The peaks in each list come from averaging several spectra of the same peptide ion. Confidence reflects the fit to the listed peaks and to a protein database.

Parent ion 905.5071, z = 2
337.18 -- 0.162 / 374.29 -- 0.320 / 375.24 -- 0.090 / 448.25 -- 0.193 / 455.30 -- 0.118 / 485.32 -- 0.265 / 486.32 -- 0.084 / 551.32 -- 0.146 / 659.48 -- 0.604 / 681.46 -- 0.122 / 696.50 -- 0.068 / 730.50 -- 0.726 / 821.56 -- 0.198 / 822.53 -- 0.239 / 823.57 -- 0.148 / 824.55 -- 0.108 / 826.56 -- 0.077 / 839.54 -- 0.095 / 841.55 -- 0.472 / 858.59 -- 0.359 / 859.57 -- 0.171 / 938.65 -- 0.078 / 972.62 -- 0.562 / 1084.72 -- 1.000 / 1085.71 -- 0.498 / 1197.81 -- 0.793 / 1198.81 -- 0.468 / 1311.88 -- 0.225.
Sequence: QNEQLLILQAGLDNLK
Confidence: 99%
Other candidates: n/a
PTMs: none
Calculated mass: 1808.9996 Da
Share of listed intensity explained: 74%
Residues the ladder does not order: N2-L5, G11-D13, N14-K16
Peak labels: 1084.72 y10+, 1197.81 y11+, 730.50 y7+, 659.48 y6+, 1085.71 y10+ M+1, 841.55 y15++, 1198.81 y11+ M+1, 858.59 y8+, 374.29 y3+, 822.53 b7-NH3+, 821.56 b7-H2O+, 859.57 y8+ M+1, 823.57 b7-NH3+ M+1, 839.54 b7+, 375.24 y3+ M+1

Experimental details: The material is from Zea mays. The data were collected using HCD fragmentation. Fragments were measured at unit resolution, so match them within 0.5 m/z.